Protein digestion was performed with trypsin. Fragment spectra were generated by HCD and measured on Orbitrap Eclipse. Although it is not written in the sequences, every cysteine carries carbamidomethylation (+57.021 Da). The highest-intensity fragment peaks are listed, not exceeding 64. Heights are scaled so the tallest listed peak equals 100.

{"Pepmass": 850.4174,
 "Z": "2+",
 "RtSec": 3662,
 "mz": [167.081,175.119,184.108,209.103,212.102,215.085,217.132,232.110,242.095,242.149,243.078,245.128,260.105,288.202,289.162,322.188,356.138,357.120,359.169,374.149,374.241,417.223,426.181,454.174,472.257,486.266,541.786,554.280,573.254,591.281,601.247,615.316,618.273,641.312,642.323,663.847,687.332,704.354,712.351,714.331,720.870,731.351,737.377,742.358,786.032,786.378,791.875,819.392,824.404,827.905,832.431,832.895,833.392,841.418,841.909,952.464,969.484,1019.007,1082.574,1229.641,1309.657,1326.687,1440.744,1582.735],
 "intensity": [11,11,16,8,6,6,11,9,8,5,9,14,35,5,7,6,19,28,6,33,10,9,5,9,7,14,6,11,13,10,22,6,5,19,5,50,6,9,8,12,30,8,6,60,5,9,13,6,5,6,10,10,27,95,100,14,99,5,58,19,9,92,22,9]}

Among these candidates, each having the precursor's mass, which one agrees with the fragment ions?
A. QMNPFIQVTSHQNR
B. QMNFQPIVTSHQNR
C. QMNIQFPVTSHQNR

The answer is A, QMNPFIQVTSHQNR. Number of matched b and y ions: 22 for A, 15 for B and 15 for C.

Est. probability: 0.99
Peak annotations:
175.119: y1
289.162: y2
417.223: y3
554.280: y4
641.312: y5
742.358: y6
841.418: y7
969.484: y8
1082.574: y9
541.786: y9++
1229.641: y10
615.316: y10++
1326.687: y11
663.847: y11++
1440.744: y12
720.870: y12++
786.378: y13++
260.105: b2
374.149: b3
618.273: b5
731.351: b6
642.323: b11++
824.404: y7-NH3
952.464: y8-NH3
1309.657: y11-NH3
712.351: y12-NH3++
242.095: b2-H2O
243.078: b2-NH3
356.138: b3-H2O
357.120: b3-NH3
454.174: b4-NH3
601.247: b5-NH3
714.331: b6-NH3
232.110: a2
841.909: parent-NH3++
184.108: internal-NP-CO
212.102: internal-NP
217.132: internal-PF-CO
242.149: internal-IQ
245.128: internal-PF
359.169: internal-NPF
472.257: internal-NPFI